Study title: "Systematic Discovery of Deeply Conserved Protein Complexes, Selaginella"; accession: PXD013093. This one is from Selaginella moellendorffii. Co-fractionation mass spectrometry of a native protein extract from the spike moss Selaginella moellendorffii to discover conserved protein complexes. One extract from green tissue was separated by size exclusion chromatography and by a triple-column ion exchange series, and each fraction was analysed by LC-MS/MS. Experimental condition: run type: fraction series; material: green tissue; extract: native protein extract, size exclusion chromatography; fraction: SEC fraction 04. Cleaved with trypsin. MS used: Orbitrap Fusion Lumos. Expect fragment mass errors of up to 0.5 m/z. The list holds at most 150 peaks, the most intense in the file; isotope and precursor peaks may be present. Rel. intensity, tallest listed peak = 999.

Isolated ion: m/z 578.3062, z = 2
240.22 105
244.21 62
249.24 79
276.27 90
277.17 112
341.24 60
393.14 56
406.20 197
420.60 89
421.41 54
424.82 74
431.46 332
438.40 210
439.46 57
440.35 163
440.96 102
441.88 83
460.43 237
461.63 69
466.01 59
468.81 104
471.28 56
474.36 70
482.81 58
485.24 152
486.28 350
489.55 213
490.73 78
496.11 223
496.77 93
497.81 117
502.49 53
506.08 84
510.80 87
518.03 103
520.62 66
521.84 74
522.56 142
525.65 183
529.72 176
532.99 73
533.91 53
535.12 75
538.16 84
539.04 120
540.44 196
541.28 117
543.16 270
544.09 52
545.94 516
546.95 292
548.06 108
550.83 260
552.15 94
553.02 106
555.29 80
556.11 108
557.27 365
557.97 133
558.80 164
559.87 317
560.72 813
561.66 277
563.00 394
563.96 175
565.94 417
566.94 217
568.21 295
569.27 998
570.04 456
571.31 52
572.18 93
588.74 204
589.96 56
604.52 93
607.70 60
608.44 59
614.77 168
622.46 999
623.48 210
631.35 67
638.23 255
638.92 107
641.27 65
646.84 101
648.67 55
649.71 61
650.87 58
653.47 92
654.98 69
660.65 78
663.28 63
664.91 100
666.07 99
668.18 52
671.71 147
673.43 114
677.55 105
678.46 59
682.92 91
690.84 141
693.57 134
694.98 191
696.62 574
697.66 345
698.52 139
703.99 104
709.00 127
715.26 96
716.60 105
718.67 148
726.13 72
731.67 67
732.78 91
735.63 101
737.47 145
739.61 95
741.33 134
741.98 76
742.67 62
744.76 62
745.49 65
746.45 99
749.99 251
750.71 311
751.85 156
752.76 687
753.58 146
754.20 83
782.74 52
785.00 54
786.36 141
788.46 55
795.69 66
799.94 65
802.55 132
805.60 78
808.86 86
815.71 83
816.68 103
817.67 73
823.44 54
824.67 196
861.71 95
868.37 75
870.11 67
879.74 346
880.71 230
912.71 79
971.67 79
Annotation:
244.21 → y2 +PK
341.24 → y3 +P
438.40 → y4 +P
622.46 → y6 +PS
750.71 → y7 +K
879.74 → y8 +E
277.17 → b2 +FE
406.20 → b3 +E
631.35 → b5 +KP
912.71 → b8 +SPP
249.24 → a2
569.27 → parent-H2O 2+
439.46 → y4 13C
623.48 → y6 13C
751.85 → y7 13C
880.71 → y8 13C
Assignment: FEEKPSPPPK
Confidence: high
Next best: none in contention
Error: +0.6 ppm
Protein match: dihydrolipoyllysine-residue succinyltransferase (SELMODRAFT_163943, D8QQW2)
Protein's organism: Selaginella moellendorffii
Precursor neutral mass: 1154.598 Da
Order not shown by the fragments: F1-E2, P9-K10